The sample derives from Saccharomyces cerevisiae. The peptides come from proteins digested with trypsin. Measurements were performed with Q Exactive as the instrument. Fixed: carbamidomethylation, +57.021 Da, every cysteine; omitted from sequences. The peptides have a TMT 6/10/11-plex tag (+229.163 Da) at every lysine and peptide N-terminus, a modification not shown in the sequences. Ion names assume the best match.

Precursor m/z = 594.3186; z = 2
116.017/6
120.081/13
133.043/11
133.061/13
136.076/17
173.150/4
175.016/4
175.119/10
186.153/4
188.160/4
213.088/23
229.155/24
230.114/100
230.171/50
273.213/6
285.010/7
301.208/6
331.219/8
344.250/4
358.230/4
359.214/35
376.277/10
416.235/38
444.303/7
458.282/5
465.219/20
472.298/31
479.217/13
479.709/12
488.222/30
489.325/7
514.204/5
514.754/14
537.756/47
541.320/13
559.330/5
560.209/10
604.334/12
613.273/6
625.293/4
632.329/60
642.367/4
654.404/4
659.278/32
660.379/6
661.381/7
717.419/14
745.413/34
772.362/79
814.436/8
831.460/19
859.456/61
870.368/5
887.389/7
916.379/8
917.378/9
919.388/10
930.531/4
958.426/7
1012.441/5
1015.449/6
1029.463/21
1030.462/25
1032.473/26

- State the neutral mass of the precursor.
  Neutral mass = 2 × (m/z − 1.00728) = 1186.623 Da.

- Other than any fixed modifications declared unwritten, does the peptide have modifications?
  Negative.

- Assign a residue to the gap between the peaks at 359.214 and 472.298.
  The interval measures 113.084 and matches leucine or isoleucine (L/I), residue mass 113.084.

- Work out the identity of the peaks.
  [(133.061, "y1 +N"), (230.114, "y2 +P"), (359.214, "b1 +E"), (472.298, "b2 +I"), (632.329, "b3 +C"), (745.413, "b4 +L"), (859.456, "b5 +N"), (213.088, "y2-NH3"), (331.219, "a1"), (444.303, "a2"), (604.334, "a3"), (717.419, "a4"), (831.460, "a5"), (133.043, "imm(C(cam))"), (230.171, "cleaved tag")]

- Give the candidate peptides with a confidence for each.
  EICLNVPN (prob. 99%)

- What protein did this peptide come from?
  Ribosome biogenesis ATPase RIX7 (RIX7, Q07844), residues 372 to 379.

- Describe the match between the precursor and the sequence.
  The expected m/z is 594.3182, making the error +0.6 ppm.

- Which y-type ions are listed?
  y1 and y2.